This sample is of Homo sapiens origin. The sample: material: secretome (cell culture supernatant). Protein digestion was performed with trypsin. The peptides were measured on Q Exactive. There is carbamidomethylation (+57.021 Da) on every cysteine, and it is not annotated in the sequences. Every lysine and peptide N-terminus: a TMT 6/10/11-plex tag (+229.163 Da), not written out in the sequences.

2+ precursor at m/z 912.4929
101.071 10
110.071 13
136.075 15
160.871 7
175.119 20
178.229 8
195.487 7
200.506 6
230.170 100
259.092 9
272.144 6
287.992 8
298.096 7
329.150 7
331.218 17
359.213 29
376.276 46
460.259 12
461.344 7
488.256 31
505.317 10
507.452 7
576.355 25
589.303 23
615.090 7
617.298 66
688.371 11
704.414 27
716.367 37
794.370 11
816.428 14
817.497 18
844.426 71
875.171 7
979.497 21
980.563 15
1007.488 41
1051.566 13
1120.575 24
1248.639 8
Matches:
- EEEVQYIQAEK 0.99
Calculated mass: 1822.9718 Da | Precursor error: -0.3 ppm | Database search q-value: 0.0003 | Protein: Antiviral innate immune response receptor RIG-I (RIGI, O95786) | Location: 35-45
Matched peaks:
ion	m/z
y1	376.276
y2	505.317
y3	576.355
y4	704.414
y5	817.497
y6	980.563
b1	359.213
b2	488.256
b3	617.298
b4	716.367
b5	844.426
b6	1007.488
b7	1120.575
b8	1248.639
a1	331.218
a2	460.259
a3	589.303
a4	688.371
a5	816.428
a6	979.497
internal EE	259.092
imm Q	101.071
imm Y	136.075
cleaved tag	230.170